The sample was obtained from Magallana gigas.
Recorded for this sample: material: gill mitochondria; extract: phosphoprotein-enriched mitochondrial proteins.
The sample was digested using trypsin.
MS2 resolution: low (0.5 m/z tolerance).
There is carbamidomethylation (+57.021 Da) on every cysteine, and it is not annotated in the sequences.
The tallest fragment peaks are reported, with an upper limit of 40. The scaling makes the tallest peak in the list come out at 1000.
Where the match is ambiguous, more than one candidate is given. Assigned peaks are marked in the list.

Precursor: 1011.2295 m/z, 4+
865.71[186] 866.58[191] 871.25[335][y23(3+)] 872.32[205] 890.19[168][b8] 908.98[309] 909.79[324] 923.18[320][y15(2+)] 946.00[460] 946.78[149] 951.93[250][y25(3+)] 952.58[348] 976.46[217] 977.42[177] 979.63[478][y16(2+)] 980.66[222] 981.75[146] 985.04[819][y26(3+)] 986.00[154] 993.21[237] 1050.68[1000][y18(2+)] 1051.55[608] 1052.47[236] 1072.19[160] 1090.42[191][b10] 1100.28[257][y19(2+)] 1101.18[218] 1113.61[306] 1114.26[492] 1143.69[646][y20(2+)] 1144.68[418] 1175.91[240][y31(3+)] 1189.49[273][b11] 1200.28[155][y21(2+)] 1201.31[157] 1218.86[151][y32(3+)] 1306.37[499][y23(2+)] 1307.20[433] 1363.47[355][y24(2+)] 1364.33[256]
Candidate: GDSEEGEWSLVQNPDISVAAIDNGLAFPYKHPDEWR - fairly high, 90%
Modifications: none
Formula: C180H261N47O60
Calculated monoisotopic mass: 4040.8817 Da
Mass error: +1.8 ppm
Backbone bonds with an ion: 13 of 35
Measured neutral mass: 4040.889 Da
Order taken from the database: G1-E4, G6-W8, S9-L10, P14-D15, D22-R36